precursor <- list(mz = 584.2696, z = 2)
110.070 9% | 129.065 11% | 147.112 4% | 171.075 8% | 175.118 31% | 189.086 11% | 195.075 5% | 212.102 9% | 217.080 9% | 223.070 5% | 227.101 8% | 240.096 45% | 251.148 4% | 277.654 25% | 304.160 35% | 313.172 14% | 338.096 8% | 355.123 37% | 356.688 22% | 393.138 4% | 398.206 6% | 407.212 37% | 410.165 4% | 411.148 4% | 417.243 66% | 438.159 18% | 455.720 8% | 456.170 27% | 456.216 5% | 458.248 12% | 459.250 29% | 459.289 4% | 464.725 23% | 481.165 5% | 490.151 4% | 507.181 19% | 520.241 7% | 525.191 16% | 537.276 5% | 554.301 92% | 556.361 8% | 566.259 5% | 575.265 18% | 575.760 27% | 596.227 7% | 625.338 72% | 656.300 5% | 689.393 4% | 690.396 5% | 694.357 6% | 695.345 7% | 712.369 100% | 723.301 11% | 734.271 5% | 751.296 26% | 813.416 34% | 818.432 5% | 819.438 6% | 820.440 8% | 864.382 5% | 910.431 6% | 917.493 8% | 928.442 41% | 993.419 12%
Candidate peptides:
* [Glu->pyro-Glu]-EQDTSAHLER, 75%
Measured neutral mass: 1166.525 Da
Ion assignments:
110.070 9% "imm(H)" | 129.065 11% "?" | 147.112 4% "?" | 171.075 8% "internal TS-H2O" | 175.118 31% "y1" | 189.086 11% "internal TS" | 195.075 5% "?" | 212.102 9% "a2" | 217.080 9% "internal DT" | 223.070 5% "b2-NH3" | 227.101 8% "?" | 240.096 45% "b2" | 251.148 4% "internal HL" | 277.654 25% "?" | 304.160 35% "y2" | 313.172 14% "y5^2" | 338.096 8% "b3-NH3" | 355.123 37% "b3" | 356.688 22% "y6^2" | 393.138 4% "?" | 398.206 6% "y7-H2O^2" | 407.212 37% "y7^2" | 410.165 4% "?" | 411.148 4% "?" | 417.243 66% "y3" | 438.159 18% "b4-H2O" | 455.720 8% "y8-H2O^2" | 456.170 27% "b4" | 456.216 5% "y8-NH3^2" | 458.248 12% "?" | 459.250 29% "?" | 459.289 4% "?" | 464.725 23% "y8^2" | 481.165 5% "?" | 490.151 4% "?" | 507.181 19% "?" | 520.241 7% "y9-NH3^2" | 525.191 16% "b5-H2O" | 537.276 5% "y4-NH3" | 554.301 92% "y4" | 556.361 8% "?" | 566.259 5% "?" | 575.265 18% "p-H2O^2" | 575.760 27% "p-NH3^2" | 596.227 7% "b6-H2O" | 625.338 72% "y5" | 656.300 5% "?" | 689.393 4% "?" | 690.396 5% "?" | 694.357 6% "y6-H2O" | 695.345 7% "y6-NH3" | 712.369 100% "y6" | 723.301 11% "a7" | 734.271 5% "b7-NH3" | 751.296 26% "b7" | 813.416 34% "y7" | 818.432 5% "?" | 819.438 6% "?" | 820.440 8% "?" | 864.382 5% "b8" | 910.431 6% "y8-H2O" | 917.493 8% "?" | 928.442 41% "y8" | 993.419 12% "b9"

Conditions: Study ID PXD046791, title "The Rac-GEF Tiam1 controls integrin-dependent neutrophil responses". Sample from Mus musculus. Conditions of this sample: material: neutrophils; treatment: fMLP; bait GST-Rac1-G15A; extract: GST-Rac1-G15A pull-down, high-pH reversed-phase fractions. The digestion used trypsin. Fragmentation: HCD; instrument: Orbitrap Fusion Lumos.